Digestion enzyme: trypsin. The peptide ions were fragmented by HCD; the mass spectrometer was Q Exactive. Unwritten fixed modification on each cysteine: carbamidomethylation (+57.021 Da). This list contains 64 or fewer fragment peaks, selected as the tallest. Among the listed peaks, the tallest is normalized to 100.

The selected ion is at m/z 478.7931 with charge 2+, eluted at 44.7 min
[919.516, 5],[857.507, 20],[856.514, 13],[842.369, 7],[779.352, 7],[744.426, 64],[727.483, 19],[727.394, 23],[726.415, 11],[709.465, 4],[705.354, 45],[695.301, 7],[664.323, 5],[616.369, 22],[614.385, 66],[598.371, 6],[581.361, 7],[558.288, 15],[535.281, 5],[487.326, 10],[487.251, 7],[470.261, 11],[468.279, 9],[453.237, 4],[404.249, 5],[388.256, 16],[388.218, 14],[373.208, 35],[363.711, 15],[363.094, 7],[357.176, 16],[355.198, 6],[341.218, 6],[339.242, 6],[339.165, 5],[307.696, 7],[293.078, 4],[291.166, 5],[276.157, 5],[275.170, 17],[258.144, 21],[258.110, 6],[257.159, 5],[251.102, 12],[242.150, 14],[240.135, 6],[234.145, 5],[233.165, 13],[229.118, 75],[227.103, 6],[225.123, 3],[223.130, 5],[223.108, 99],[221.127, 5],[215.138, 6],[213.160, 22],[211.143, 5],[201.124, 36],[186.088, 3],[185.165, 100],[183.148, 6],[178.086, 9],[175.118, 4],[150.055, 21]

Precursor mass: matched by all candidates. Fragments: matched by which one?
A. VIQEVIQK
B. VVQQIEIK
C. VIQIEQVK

A.

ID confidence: firm
Peak identities: 275.170 (y2), 388.256 (y3), 487.326 (y4), 616.369 (y5), 744.426 (y6), 857.507 (y7), 213.160 (b2), 341.218 (b3), 470.261 (b4), 257.159 (y2-H2O), 258.144 (y2-NH3), 726.415 (y6-H2O), 727.394 (y6-NH3), 363.711 (y6-H2O^2), 453.237 (b4-NH3), 185.165 (a2), 339.165 (QEV-H2O internal), 357.176 (QEV internal)
Probable co-eluting peptide: SYFANPEK (2+, m/z 478.23): 251.102 (b2), 276.157 (y2), 373.208 (y3), 487.251 (y4), 558.288 (y5), 705.354 (y6)